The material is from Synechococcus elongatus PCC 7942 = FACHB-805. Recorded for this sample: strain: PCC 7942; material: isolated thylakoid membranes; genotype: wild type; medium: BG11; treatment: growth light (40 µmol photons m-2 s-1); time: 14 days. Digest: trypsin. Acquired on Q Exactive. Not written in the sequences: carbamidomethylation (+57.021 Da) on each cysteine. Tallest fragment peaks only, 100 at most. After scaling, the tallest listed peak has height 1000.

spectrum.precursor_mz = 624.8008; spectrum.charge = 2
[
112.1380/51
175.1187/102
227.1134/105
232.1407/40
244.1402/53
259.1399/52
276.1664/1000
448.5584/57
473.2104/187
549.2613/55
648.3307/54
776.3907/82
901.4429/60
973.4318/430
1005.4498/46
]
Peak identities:
175.1187	y1
276.1664	y2
549.2613	y5
648.3307	y6
776.3907	y7
1005.4498	y9
244.1402	b2
473.2104	b4
973.4318	b9
259.1399	y2-NH3
227.1134	b2-NH3
Suggested sequence: SRNDQVGTDTR
Confidence: 99%
Mass error: +1.3 ppm; Bond coverage: 6 of 10; Precursor neutral mass: 1247.587 Da